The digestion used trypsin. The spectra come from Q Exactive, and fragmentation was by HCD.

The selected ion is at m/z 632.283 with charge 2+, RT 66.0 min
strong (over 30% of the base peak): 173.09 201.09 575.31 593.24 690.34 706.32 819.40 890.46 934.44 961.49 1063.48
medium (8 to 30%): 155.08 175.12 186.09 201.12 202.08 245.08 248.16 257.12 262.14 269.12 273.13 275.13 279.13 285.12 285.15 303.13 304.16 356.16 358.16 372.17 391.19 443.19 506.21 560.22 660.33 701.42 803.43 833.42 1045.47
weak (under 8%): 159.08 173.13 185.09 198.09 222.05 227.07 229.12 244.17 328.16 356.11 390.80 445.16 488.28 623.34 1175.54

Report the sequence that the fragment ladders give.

The neutral mass calculated from the precursor m/z 632.283 and charge 2+ is 1262.551 Da.

y-ion ladder, read starting at the C-terminus, from H2O plus a proton (19.018):
y2 262.14: +243.12 = a gap that may be D + K, or R + S (this step gives no order)
y3 391.19: +129.05 = E
y4 506.21: +115.02 = D
y5 593.24: +87.03 = S
y6 706.32: +113.08 = L/I
y7 819.40: +113.08 = L/I
y8 934.44: +115.04 = D
y9 1063.48: +129.04 = E
What remains between the final y ion and the whole peptide (MH+)? 200.08 = a gap that may be A + E (this step gives no order)

In the b series, reading runs from the N-terminus and begins at a proton (1.007):
b2 201.09: +200.08 = a gap that may be A + E (this step gives no order)
b4 445.16: +244.07 = a gap that may be D + E, or M(+15.99) + P (this step gives no order)

Combined: <200.08>EDLLSDE<243.12>. These steps give only the mass of each gap. Any L could be I.

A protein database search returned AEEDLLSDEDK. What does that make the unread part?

AE weighs 200.080, for the gap of 200.08.
DK weighs 243.122, for the gap of 243.12.
Peptide mass: 1262.551 Da (calculated).

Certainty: 0.99
Peak assignments: a2 at 173.09, int(LS-CO) at 173.13, b2 at 201.09, int(LS) at 201.12, int(ED-H2O) at 227.07, int(DL) at 229.12, int(ED) at 245.08, y2 at 262.14, int(EDL) at 358.16, y3 at 391.19, b4 at 445.16, y4 at 506.21, y5 at 593.24, y6 at 706.32, y7 at 819.40, y8 at 934.44, y9-H2O at 1045.47, y9 at 1063.48